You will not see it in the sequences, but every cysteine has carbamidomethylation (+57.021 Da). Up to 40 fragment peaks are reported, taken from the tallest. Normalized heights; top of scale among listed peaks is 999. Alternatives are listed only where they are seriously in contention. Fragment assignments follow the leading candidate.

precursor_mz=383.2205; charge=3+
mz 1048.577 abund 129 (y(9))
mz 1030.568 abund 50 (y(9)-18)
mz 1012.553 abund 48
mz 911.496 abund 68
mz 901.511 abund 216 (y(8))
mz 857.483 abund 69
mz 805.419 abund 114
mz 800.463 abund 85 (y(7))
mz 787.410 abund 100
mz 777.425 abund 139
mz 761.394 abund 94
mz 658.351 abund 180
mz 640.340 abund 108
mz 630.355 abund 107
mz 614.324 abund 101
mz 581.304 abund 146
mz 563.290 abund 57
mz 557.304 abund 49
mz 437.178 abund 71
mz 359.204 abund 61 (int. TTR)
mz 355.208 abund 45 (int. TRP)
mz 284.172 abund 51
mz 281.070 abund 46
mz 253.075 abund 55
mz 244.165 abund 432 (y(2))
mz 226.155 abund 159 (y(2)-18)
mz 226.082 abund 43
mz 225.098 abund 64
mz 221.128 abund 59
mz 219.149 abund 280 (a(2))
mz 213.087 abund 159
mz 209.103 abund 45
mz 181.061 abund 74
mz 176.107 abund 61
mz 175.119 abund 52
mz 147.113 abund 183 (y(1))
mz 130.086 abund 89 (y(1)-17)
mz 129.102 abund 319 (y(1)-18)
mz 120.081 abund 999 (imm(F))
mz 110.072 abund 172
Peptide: VFTTRPTTPK
Posterior probability: 99%
PTMs: none
Formula: C52H86N14O15
Monoisotopic mass: 1146.6397 Da
Precursor mass error: -0.0 ppm
Share of listed intensity explained: 57%
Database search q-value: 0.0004

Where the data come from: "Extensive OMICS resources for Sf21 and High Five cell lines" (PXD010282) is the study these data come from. Species in the dataset: Spodoptera frugiperda and Trichoplusia ni. The sample: strain: Sf21; material: cells; extract: tryptic peptides, high pH reversed-phase prefractionated; method: MaxQuant Andromeda peak list, HCD FTMS. Protein cleavage by trypsin. These are deconvoluted peaks, so an ion of higher charge, the precursor included, can appear at its 1+ m/z.